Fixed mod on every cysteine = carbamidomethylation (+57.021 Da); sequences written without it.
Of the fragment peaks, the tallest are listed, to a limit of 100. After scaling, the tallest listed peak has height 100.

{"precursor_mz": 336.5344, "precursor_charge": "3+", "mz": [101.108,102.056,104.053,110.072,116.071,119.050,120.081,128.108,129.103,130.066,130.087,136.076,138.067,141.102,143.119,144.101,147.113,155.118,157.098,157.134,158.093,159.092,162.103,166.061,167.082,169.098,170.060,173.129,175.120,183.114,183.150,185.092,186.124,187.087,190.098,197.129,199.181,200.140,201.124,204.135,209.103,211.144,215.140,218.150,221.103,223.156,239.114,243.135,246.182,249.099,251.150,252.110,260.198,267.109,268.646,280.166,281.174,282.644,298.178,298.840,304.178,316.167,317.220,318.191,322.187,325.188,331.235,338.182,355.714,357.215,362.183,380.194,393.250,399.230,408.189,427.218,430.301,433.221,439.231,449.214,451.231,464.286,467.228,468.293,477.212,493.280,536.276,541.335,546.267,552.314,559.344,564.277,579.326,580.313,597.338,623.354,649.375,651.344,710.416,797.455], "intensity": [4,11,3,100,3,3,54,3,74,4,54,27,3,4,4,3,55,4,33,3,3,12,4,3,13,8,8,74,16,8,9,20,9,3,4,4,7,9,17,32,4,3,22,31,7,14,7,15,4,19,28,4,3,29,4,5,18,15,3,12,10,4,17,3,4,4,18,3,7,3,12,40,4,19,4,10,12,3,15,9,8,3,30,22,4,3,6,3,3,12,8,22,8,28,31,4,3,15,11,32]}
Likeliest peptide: LPSLEHLAK
Probability correct: 0.99
Next best: n/a
Calculated monoisotopic mass: 1006.5811 Da
Precursor error: +0.2 ppm
Intensity explained: 49%
Bonds covered: 8 of 8
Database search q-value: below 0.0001
Residues whose order the peaks leave open: none
Matched peaks: [(101.108, "Imm-K"), (102.056, "Imm-E"), (110.072, "Imm-H"), (129.103, "y1-H2O"), (130.087, "y1-NH3"), (147.113, "y1"), (183.150, "a2"), (200.140, "y2-H2O"), (201.124, "y2-NH3"), (211.144, "b2"), (218.150, "y2"), (280.166, "b3-H2O"), (298.178, "b3"), (298.840, "y8^3+"), (322.187, "internal HLA"), (331.235, "y3"), (355.714, "y6^2+"), (362.183, "internal LEH-H2O"), (380.194, "internal LEH"), (393.250, "b4-H2O"), (399.230, "y7^2+"), (427.218, "internal PSLE"), (451.231, "internal EHLA"), (467.228, "internal SLEH"), (468.293, "y4"), (493.280, "internal LEHL"), (564.277, "internal PSLEH"), (579.326, "y5-H2O"), (580.313, "y5-NH3"), (597.338, "y5"), (710.416, "y6"), (797.455, "y7")]

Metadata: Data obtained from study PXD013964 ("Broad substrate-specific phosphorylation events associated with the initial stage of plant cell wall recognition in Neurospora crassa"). The sample comes from Neurospora crassa. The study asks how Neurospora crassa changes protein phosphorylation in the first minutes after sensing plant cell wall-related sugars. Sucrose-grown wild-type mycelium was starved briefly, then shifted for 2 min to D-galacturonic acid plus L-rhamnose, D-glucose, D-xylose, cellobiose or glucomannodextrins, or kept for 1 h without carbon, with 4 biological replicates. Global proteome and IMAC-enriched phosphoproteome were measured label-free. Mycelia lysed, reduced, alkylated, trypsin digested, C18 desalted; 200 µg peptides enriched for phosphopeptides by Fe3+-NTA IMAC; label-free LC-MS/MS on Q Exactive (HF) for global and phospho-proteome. Conditions of this sample: strain: FGSC 2489; genotype: wild type; medium: Vogel's salts, pre-grown on 2% sucrose; treatment: cellobiose; dose: 0.5%; time: 2 minute. The proteins were cleaved with trypsin.